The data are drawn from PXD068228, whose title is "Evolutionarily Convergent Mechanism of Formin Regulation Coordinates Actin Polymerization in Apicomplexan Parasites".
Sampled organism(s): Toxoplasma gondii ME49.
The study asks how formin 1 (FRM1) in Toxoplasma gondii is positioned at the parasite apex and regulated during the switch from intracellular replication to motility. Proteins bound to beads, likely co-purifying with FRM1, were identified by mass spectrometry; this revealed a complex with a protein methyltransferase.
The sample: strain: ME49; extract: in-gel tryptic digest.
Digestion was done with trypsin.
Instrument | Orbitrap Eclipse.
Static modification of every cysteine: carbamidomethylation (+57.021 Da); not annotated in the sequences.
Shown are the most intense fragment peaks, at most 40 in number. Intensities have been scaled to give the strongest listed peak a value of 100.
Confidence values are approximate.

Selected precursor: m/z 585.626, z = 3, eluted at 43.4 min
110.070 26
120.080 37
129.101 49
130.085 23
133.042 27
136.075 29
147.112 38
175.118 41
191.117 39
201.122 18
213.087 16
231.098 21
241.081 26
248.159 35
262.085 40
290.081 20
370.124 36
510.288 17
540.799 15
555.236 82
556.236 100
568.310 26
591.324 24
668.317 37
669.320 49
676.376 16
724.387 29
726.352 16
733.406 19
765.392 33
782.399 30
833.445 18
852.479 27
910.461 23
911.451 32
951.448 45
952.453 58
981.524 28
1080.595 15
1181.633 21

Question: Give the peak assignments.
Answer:
ion	m/z
y1	147.11
y2	248.16
y4	510.29
y6	724.39
y7	852.48
y8	981.52
y9	1080.60
y9²⁺	540.80
y10	1181.63
y10²⁺	591.32
y12²⁺	676.38
y13²⁺	733.41
b2	290.08
y1-H2O	129.10
y1-NH3	130.09
a1	133.04
a2	262.09
imm(Y)	136.08

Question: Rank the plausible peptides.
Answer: CENGLTVEKDVYVTK
Conf.: high